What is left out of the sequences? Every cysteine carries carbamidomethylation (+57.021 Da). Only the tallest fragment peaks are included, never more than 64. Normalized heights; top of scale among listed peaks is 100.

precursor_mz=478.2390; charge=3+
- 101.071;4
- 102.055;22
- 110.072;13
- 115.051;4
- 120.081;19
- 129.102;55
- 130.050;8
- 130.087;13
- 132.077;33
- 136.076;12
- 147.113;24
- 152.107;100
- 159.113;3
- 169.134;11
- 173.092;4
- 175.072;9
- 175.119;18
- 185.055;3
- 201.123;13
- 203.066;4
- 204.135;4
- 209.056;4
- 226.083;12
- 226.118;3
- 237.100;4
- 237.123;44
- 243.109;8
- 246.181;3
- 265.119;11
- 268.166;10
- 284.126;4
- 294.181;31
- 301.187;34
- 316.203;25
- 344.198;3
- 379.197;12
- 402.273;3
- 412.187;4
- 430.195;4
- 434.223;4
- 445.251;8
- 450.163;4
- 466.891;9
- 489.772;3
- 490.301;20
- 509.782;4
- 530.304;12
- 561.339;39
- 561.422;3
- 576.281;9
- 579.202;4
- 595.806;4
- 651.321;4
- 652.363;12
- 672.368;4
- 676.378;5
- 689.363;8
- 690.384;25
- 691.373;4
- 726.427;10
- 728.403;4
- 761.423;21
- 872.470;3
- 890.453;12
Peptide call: NQGDKEAEAK(+68.03)FK 0.99
Mass error: -3.0 ppm
Explained intensity: 38%
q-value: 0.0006
Protein's organism: Escherichia coli
Neutral mass: 1431.695 Da
Ion assignments:
| m/z | ion |
|---|---|
| 101.071 | imm. Q |
| 102.055 | imm. E |
| 120.081 | imm. F |
| 129.102 | y1-H2O |
| 130.087 | y1-NH3 |
| 147.113 | y1 |
| 226.083 | b2-NH3 |
| 243.109 | b2 |
| 294.181 | y2 |
| 430.195 | int. GDKE |
| 490.301 | y3 |
| 509.782 | y8++ |
| 561.339 | y4 |
| 595.806 | y10++ |
| 651.321 | y11-NH3++ |
| 672.368 | y5-H2O |
| 690.384 | y5 |
| 761.423 | y6 |

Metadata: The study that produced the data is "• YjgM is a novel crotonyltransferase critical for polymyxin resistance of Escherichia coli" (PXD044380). Organism of origin: Escherichia coli. Sample conditions: material: whole-cell protein; genotype: wild type; extract: crotonyl-lysine peptide enrichment. Peptides were produced with trypsin as the protease. These are HCD spectra acquired on Q Exactive.